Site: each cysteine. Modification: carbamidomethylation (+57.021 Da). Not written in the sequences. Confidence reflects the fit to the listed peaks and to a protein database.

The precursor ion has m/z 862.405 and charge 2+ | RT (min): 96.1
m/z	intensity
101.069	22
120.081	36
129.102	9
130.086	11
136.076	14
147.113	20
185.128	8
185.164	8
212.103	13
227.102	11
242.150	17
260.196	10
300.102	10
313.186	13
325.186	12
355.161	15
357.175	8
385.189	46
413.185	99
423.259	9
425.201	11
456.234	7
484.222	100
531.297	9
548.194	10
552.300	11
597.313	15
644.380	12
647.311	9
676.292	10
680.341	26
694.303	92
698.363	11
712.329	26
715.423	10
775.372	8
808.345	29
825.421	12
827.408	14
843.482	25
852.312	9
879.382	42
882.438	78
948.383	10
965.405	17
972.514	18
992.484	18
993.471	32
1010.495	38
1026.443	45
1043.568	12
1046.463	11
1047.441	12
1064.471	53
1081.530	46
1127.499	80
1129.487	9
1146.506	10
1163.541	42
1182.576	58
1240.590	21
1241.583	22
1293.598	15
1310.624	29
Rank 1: [-17.0265]-QGMLALTFANPGDYDK [0.99]
Mods: cyclisation to pyroglutamate on the N-terminus | Chemical formula: C77H114N18O25S | Share of listed intensity explained: 52% | Cleavages seen: 10 of 15 | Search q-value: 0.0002 | Taxon: Drosophila melanogaster | Precursor neutral mass: 1722.795 Da
What each peak is: 484.22 is b5, 413.19 is b4, 694.30 is y6, 1127.50 is y10, 385.19 is a4, 1026.44 is y9, 879.38 is y8, 120.08 is Imm-F, 808.35 is y7, 680.34 is b7-H2O, 1241.58 is y11 isotope, 101.07 is Imm-Q, 1240.59 is y11, 147.11 is y1, 1293.60 is y12-H2O, 136.08 is Imm-Y, 827.41 is b8-H2O, 212.10 is internal NP, 130.09 is y1-NH3, 425.20 is y3, 548.19 is internal PGDYD, 300.10 is b3, 676.29 is y6-H2O, 129.10 is y1-H2O, 647.31 is y12-H2O++, 185.13 is internal LA
Probably co-isolated: AGFDSMNELVVIQTAQGLCEYIK, charge 3, m/z 862.76; its peaks: 260.20 is y2, 423.26 is y3, 552.30 is y4, 712.33 is y5, 825.42 is y6, 852.31 is b8, 882.44 is y7, 965.41 is b9, 1010.50 is y8, 1064.47 is b10, 1081.53 is y9, 1163.54 is b11, 1182.58 is y10

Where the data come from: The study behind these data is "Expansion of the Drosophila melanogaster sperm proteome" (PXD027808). Origin (species): Drosophila melanogaster. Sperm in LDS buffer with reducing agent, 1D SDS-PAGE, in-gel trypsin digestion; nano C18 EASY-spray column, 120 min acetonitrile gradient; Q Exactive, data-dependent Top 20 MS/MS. The sample was digested using trypsin. These spectra were measured on Q Exactive.